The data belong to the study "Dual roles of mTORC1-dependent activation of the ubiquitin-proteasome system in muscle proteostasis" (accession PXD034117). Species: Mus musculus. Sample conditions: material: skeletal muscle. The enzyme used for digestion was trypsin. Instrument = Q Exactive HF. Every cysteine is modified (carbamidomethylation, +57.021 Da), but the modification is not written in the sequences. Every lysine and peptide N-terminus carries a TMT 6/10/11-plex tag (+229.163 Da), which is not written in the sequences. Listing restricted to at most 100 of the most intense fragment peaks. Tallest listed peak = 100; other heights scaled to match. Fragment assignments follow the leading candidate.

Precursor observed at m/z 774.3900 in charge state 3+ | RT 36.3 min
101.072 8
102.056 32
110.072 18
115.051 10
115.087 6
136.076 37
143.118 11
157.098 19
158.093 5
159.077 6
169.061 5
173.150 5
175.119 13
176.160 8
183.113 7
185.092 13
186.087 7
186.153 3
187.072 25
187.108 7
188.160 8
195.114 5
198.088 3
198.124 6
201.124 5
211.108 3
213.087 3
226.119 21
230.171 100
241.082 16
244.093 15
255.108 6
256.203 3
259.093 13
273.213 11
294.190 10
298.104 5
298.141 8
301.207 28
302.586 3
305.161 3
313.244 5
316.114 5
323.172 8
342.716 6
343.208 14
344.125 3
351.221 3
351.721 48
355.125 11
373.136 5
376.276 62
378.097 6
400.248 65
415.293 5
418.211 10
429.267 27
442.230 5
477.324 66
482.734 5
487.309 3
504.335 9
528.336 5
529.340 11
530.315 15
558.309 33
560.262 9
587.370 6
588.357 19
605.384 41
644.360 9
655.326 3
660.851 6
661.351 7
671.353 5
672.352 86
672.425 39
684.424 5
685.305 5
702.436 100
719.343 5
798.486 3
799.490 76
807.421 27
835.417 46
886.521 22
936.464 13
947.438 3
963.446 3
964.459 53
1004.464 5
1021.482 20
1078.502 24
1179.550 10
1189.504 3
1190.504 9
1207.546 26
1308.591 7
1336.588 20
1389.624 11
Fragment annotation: immonium Q 101.072, immonium E 102.056, GG internal 115.051, immonium Y 136.076, SP-CO internal 157.098, EG-CO internal 159.077, EG-H2O internal 169.061, SP internal 185.092, EG internal 187.072, VS internal 187.108, PP internal 195.114, PQ-CO internal 198.124, PQ internal 226.119, intact tag 230.171, EE-H2O internal 241.082, EN internal 244.093, EE internal 259.093, a1 273.213, y3-H2O++ 294.190, GEE-H2O internal 298.104, b1 301.207, GEE internal 316.114, PPQ internal 323.172, y4-H2O++ 342.716, y4-NH3++ 343.208, y4++ 351.721, EGGE internal 373.136, y1 376.276, y5++ 400.248, b2 429.267, y2 477.324, a3 530.315, b3 558.309, y3-H2O 587.370, y3-NH3 588.357, y3 605.384, a4 644.360, b4-NH3 655.326, b4 672.352, y4-H2O 684.424, y4 702.436, y5 799.490, a5 807.421, b5 835.417, y6 886.521, a6 936.464, b6-NH3 947.438, b6 964.459, b7 1021.482, b8 1078.502, a9 1179.550, b9 1207.546, a10 1308.591, b10 1336.588
Proposed peptide: AQENYEGGEEVSPPQTK
Conf.: highly likely
PTMs: only the fixed ones; Elemental formula: C94[13C]8H159N23[15N]2O36; Calculated mass: 2320.1589 Da; Share of listed intensity explained: 81%; Bonds covered: 16 of 16; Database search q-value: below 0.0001; Organism: Mus musculus; Neutral mass: 2320.148 Da